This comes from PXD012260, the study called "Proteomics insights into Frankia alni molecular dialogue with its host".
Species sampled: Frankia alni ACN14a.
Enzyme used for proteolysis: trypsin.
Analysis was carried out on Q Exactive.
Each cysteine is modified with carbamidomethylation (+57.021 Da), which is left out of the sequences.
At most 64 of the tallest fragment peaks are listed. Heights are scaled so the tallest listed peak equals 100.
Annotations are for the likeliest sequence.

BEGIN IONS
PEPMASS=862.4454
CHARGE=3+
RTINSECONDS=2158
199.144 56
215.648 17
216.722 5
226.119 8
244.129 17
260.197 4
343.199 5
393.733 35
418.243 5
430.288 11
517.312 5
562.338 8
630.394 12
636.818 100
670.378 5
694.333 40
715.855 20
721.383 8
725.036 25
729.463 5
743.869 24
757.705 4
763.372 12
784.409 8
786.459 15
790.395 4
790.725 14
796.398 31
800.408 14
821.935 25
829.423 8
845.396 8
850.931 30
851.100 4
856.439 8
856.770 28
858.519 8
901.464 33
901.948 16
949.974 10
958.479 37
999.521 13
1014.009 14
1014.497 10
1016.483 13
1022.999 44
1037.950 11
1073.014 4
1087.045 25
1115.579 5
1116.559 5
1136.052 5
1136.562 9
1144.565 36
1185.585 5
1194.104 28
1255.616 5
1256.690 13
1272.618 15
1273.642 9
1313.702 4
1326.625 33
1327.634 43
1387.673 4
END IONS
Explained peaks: [(636.818, "y13^2"), (199.144, "b2"), (1022.999, "y20^2"), (694.333, "y14^2"), (958.479, "y19^2"), (1144.565, "y22^2"), (393.733, "y7^2"), (901.464, "y18^2"), (796.398, "y23^3"), (850.931, "y17^2"), (1194.104, "y23^2"), (856.770, "precursor-NH3^3"), (1087.045, "y21^2"), (743.869, "y15^2"), (215.648, "y3^2"), (244.129, "internal DK"), (786.459, "y7"), (1272.618, "y13"), (800.408, "y16^2"), (763.372, "y22^3"), (430.288, "y3"), (1014.497, "y20-NH3^2"), (949.974, "y19-NH3^2"), (1136.562, "y22-NH3^2 iso1"), (829.423, "y24^3"), (856.439, "precursor-H2O^3"), (670.378, "b6"), (1185.585, "y23-NH3^2"), (1136.052, "y22-NH3^2"), (343.199, "internal VDK"), (1255.616, "y13-NH3"), (1313.702, "b12"), (1387.673, "y14")]
Candidate sequences:
* VVVDKENTTIVDGGGEADAVADRVR, 99%
Modified residues: none
Error: +2.0 ppm
Precursor neutral mass: 2584.314 Da
Order not shown by the fragments: G13-D18, A19-D22, R23-R25